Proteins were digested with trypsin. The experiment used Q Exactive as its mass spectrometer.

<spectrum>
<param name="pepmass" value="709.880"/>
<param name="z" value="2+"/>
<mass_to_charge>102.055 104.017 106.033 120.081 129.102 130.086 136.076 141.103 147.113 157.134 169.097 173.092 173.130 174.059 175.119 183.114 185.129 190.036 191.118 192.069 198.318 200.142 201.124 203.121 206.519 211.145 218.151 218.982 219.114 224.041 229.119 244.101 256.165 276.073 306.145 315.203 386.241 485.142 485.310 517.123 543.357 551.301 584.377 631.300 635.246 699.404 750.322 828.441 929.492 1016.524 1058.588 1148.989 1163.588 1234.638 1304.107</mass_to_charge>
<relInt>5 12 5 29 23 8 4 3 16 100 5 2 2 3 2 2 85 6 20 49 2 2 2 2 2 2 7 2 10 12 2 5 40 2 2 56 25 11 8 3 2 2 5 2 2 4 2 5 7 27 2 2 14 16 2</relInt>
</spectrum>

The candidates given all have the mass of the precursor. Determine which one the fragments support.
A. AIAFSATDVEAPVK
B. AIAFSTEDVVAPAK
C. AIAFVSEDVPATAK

AIAFSTEDVVAPAK, labeled B. How many b and y ions match? 7 for A, 14 for B and 7 for C.

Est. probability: 0.99
Assigned peaks:
147.11	y1 +K
218.15	y2 +A
315.20	y3 +P
386.24	y4 +A
485.31	y5 +V
584.38	y6 +V
699.40	y7 +D
828.44	y8 +E
929.49	y9 +T
1016.52	y10 +S
1163.59	y11 +F
1234.64	y12 +A
185.13	b2 +AI
256.17	b3 +A
129.10	y1-H2O
130.09	y1-NH3
200.14	y2-H2O
201.12	y2-NH3
157.13	a2
141.10	int. AP-CO
169.10	int. AP
191.12	int. AF-CO
219.11	int. AF
306.15	int. AFS
102.06	E immonium
120.08	F immonium